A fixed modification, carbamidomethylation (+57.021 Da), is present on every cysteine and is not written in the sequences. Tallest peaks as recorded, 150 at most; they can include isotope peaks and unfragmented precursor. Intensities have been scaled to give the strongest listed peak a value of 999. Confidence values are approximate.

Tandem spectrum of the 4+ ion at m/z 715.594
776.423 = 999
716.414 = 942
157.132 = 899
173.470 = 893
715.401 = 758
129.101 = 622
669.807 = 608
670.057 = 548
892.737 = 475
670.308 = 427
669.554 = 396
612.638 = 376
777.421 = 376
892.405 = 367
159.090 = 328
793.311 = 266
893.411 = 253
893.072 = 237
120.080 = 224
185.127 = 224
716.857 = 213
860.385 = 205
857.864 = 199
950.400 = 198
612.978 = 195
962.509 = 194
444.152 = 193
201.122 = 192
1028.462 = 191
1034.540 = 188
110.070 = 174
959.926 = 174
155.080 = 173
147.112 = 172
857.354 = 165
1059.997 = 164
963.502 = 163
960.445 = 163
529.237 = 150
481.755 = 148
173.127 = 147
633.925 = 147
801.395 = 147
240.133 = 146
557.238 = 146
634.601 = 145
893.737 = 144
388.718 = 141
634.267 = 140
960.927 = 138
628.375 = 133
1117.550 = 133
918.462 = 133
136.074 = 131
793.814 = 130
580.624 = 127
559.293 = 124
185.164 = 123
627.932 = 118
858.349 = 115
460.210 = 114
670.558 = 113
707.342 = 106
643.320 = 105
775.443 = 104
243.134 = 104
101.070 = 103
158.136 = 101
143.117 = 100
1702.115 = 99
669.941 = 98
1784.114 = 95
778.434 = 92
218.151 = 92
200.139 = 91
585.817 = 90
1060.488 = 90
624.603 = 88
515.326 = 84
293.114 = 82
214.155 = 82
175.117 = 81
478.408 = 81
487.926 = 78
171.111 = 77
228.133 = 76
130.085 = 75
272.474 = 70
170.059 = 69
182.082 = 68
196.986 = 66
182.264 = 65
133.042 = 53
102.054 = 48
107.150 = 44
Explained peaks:
m/z 147.112: y1
m/z 218.151: y2
m/z 776.423: y7
m/z 388.718: y7^2
m/z 962.509: y8
m/z 481.755: y8^2
m/z 959.926: y16^2
m/z 1059.997: y18^2
m/z 892.405: y23^3
m/z 669.554: y23^4
m/z 185.127: b2
m/z 129.101: y1-H2O
m/z 130.085: y1-NH3
m/z 200.139: y2-H2O
m/z 201.122: y2-NH3
m/z 1117.550: b11-H2O
m/z 157.132: a2
m/z 444.152: internal PGCE
m/z 557.238: internal PGCEL
m/z 101.070: imm. Q
m/z 102.054: imm. E
m/z 110.070: imm. H
m/z 133.042: imm. C(cam)
m/z 136.074: imm. Y
m/z 159.090: imm. W
m/z 158.136: a2+i
m/z 669.807: y23^4+i
m/z 670.057: y23^4+2i
m/z 670.308: y23^4+3i
m/z 777.421: y7+i
m/z 892.737: y23^3+i
m/z 893.072: y23^3+2i
m/z 893.411: y23^3+3i
Peptide: AIPGCELTVGHDTECEKWPYAQVAK
Confidence in the match: probable
Alternatives: n/a
PTMs: only the fixed ones
Molecular formula: C125H191N33O40S2
Backbone bonds with an ion: 7 of 24
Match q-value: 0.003
Measured neutral mass: 2858.347 Da
Residues the ladder does not order: A1-I2, P3-L7, T8-V9, G10-K17, P19-V23

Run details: This one is from Labeo rohita. SDS lysis, FASP trypsin digestion, C18 tip cleanup; 1 ug peptides on Easy-nLC 1200 with Orbitrap Fusion, 120 min gradient, DDA, label-free quantification. Experimental condition: material: intestine tissue; treatment: vehicle (PBS injection); time: 48 hours post infection. enzyme=trypsin. For these measurements the instrument was Orbitrap Fusion and fragmentation was done by HCD.